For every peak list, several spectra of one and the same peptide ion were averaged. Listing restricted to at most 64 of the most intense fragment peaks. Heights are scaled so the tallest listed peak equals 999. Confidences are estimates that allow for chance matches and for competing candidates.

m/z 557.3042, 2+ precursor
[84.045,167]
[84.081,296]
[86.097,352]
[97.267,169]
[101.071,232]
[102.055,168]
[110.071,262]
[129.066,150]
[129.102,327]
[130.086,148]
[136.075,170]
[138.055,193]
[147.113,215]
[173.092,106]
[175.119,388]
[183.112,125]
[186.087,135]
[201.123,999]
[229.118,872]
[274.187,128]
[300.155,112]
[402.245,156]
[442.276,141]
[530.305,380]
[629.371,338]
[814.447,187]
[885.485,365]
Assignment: VEAGQVQQVR
Probability: 99%
Mods: none
Cleavages seen: 7 of 9
Protein match: Uncharacterized fimbrial chaperone YhcA (yhcA, P28722)
Location: 77-86
Order not fixed by the main ion series: V1-E2, G4-Q5
Peaks accounted for:
* 175.119 = y(1)+ +R
* 274.187 = y(2)+ +V
* 402.245 = y(3)+ +Q
* 530.305 = y(4)+ +Q
* 629.371 = y(5)+ +V
* 814.447 = y(7)+ +GQ
* 885.485 = y(8)+ +A
* 229.118 = b(2)+ +VE
* 300.155 = b(3)+ +A
* 201.123 = a(2)+
* 129.066 = internal-AG
* 186.087 = internal-GQ
* 84.045 = imm(E-H2O)
* 101.071 = imm(Q)
* 102.055 = imm(E)

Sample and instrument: Derived from Escherichia coli. Fragment ions were generated by HCD.